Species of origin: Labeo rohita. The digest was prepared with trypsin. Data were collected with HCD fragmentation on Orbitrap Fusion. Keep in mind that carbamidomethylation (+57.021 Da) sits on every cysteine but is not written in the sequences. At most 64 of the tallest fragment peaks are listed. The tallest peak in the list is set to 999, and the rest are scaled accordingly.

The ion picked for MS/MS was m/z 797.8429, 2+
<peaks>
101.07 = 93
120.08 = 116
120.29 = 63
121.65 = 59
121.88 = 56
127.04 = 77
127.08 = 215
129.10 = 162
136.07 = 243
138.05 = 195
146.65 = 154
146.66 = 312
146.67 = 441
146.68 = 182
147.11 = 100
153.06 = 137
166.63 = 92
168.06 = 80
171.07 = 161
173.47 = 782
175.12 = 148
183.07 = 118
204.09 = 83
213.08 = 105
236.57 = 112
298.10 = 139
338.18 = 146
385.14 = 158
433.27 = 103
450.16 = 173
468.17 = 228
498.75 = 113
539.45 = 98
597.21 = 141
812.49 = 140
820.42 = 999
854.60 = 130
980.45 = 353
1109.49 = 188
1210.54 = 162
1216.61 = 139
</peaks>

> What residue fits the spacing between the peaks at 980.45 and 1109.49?
Taking the difference yields 129.04, in agreement with glutamate (E), residue mass 129.04.

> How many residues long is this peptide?
Number of residues: 14.

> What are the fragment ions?
ion	m/z
y1 +R	175.12
y2 +Y	338.18
y7	820.42
y8 +C	980.45
y9 +E	1109.49
y10 +T	1210.54
b2 +(pyro)-QA	183.07
b3 +D	298.10
b4 +S	385.14
b5-18	468.17
b6-18	597.21
imm(Q)	101.07
imm(Y)	136.07

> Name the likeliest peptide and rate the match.
- (pyro)-QADSTECPGNTLYR | very high, 99%

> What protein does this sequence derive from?
Wiz-like isoform X1 (ROHU_003783, A0A498NUR8), residues 392 to 405 (not unique: other genes encoding it, 1).

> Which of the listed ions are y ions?
y1, y2, y7, y8, y9 and y10.

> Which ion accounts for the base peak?
Peak m/z 820.42 -> y7: the last 7 residues (PGNTLYR), charge 1+.

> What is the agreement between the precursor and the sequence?
Theoretical m/z 797.8437; mass error -1.1 ppm.